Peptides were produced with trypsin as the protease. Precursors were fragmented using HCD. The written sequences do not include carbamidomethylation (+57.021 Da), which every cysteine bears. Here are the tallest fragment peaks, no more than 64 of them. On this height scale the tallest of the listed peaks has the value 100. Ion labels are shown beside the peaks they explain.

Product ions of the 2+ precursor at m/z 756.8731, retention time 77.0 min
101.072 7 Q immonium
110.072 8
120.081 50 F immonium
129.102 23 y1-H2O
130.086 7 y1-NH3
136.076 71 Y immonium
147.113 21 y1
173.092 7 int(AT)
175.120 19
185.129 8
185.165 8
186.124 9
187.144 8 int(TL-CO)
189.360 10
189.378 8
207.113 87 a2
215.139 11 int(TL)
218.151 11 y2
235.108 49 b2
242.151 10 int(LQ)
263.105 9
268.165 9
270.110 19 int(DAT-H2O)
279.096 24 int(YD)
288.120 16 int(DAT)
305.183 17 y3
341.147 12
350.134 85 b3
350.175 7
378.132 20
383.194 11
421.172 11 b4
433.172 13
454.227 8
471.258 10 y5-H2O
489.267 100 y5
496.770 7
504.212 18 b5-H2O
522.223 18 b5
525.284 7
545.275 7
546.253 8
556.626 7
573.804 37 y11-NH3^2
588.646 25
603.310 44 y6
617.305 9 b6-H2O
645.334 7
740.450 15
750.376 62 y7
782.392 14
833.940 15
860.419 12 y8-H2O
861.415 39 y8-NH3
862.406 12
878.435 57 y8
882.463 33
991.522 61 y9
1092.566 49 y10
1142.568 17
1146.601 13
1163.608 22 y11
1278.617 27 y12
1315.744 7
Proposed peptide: AYDATLQFNPSSAK
Est. probability: 0.99
Other contenders: -
Elemental formula: C67H101N17O23 | Cleavages seen: 11 of 13 | Measured neutral mass: 1511.732 Da | Termini: one end was not made by the enzyme | Order not shown by the fragments: A1-Y2, P10-S11